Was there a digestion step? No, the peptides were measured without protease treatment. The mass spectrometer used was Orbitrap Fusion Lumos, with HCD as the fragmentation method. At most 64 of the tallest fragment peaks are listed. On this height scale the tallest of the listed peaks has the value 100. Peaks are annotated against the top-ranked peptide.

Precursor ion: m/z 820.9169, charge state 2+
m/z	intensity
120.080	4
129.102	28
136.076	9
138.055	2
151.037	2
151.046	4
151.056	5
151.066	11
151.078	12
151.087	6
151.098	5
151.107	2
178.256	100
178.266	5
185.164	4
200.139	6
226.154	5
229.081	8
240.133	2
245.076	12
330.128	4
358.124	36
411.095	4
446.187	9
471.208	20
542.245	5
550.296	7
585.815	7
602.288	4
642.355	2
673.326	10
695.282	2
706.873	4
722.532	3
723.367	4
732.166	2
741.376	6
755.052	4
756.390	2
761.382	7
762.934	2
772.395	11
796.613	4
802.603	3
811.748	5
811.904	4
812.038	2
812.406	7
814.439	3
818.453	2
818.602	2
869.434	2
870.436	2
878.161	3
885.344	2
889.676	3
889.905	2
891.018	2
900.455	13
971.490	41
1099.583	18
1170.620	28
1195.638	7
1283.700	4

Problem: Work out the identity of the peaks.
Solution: 971.490 y(10)+ | 358.124 b(3)+ | 1170.620 y(12)+ | 471.208 b(4)+ | 1099.583 y(11)+ | 900.455 y(9)+ | 245.076 int. DE | 772.395 y(8)+ | 673.326 y(7)+ | 446.187 y(5)+ | 229.081 b(2)+ | 812.406 precursor-NH3++ | 761.382 b(15)++ | 550.296 y(11)++ | 585.815 y(12)++ | 1195.638 b(11)+ | 741.376 b(7)+ | 200.139 int. AK | 542.245 b(5)+ | 811.904 precursor-H2O++ | 723.367 b(7)-H2O+ | 706.873 y(14)++ | 602.288 y(6)+ | 330.128 a(3)+ | 1283.700 y(13)+ | 870.436 b(8)+ M+1 | 642.355 y(13)++ | 869.434 b(8)+

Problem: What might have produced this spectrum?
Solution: (ac)-ADEIAKAQVARPGGDT (confidence 99%)

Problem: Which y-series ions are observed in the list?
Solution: y5, y6, y7, y8, y9, y10, y11, y12, y13 and y14.